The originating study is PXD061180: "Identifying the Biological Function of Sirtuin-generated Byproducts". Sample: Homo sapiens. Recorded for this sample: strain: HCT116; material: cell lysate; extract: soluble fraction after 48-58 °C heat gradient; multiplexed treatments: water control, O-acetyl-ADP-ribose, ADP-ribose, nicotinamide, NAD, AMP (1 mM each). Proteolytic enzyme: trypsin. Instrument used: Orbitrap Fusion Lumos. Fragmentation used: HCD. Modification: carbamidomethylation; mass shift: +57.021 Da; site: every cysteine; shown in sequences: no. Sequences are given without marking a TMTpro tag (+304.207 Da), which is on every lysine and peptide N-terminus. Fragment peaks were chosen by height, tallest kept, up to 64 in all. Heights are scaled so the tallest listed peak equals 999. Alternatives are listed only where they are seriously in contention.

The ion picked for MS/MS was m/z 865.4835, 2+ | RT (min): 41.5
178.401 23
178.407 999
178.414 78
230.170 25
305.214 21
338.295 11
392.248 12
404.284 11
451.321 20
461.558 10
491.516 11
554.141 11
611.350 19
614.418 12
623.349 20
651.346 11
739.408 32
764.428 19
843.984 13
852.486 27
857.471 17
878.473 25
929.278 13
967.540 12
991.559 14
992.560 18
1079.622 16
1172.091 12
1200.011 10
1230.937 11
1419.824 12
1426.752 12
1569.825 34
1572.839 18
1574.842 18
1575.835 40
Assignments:
ion	m/z
tag ion	305.214
b1	392.248
y1	451.321
y2	611.350
a3	623.349
b3	651.346
y4	739.408
b4	764.428
y5	852.486
b5	878.473
b6	991.559
y7	1079.622
Candidates, best first:
#1 SCVLNIGACK	probable, 90%
Mods: only the fixed ones
Molecular formula: C61[13C]14H130N16[15N]4O21S2
Share of listed intensity explained: 14%
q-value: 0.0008
Precursor neutral mass: 1728.952 Da
Peptide ends: one end was not made by the enzyme
Order not fixed by the main ion series: C2-V3, G7-A8